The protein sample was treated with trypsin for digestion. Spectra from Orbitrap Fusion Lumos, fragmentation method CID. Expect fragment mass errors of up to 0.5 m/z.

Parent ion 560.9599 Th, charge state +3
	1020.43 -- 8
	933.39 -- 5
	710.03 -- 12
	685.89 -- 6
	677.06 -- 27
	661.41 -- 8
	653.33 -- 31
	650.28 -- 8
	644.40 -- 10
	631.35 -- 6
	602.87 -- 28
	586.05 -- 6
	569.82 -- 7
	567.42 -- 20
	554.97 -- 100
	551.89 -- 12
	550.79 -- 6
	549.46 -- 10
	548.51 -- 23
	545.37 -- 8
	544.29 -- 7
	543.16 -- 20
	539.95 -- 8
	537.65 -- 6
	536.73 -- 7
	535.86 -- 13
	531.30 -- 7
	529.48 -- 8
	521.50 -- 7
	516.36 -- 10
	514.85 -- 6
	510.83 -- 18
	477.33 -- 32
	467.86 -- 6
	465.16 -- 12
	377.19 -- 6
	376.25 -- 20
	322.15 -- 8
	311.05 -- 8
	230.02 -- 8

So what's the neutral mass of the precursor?
First m/z − 1.00728, then × 3: 1679.858 Da.

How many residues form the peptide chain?
A total of 12 residues.

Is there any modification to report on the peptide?
Yes, the peptide is modified: oxidation on M2, carbamidomethylation on C7 and a TMT 6/10/11-plex tag on K12.

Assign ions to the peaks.
376.25 [y1+ +K(tmt)], 477.33 [y2+ +T], 548.51 [y3+ +A], 661.41 [y4+ +I], 467.86 [y6++ +C(cam)I], 516.36 [y7++ +P], 685.89 [y10++ +PQN], 311.05 [b2+ +YM(ox)], 650.28 [b5+ +PQN], 1020.43 [b8+ +PC(cam)I], 510.83 [b8++], 567.42 [b9++ +I], 602.87 [b10++ +A], 653.33 [b11++ +T], 531.30 [y3-NH3+], 677.06 [y10-H2O++], 644.40 [y4-NH3+ or b11-H2O++], 554.97 [prec-H2O+++], 377.19 [y1+ isotope], 549.46 [y3+ isotope]

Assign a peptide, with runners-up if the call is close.
YM(ox)PQNPC(cam)IIATK(tmt) - secure

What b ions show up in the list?
b2, b5, b8, b9, b10 and b11.

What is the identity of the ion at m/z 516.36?
mz=516.36; ion=y7++; description=the last 7 residues (PCIIATK), charge 2+

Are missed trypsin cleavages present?
Count: 0.